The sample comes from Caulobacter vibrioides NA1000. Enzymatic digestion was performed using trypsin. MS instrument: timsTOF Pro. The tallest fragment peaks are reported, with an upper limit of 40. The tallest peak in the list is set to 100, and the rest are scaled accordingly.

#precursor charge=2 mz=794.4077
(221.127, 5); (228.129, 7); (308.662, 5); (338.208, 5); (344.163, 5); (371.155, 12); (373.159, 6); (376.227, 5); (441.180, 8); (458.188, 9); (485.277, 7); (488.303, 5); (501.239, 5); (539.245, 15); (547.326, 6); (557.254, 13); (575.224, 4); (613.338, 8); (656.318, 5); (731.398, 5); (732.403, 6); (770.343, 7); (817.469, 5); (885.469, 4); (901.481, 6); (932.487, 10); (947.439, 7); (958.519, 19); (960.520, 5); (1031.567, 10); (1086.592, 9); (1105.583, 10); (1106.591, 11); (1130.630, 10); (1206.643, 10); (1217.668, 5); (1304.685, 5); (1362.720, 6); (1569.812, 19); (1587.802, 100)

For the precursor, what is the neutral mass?
Mass (neutral) 1586.801 Da, computed as (m/z − 1.00728) × 2.

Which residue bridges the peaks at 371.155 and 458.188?
The step is 87.033; serine (S) has residue mass 87.032 and matches it.

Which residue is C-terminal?
K = lysine.

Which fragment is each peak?
488.30: y4, 817.47: y7, 932.49: y8, 1031.57: y9, 1130.63: y10, 1217.67: y11, 1304.69: y12, 371.16: b4, 458.19: b5, 557.25: b6, 656.32: b7, 539.25: b6-18, 1587.80: p

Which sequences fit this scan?
  PADSSVVDTEVEVLK	0.99

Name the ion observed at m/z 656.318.
At m/z 656.318: b7, corresponding to the first 7 residues (PADSSVV), charge 1+.

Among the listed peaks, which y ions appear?
y4, y7, y8, y9, y10, y11 and y12.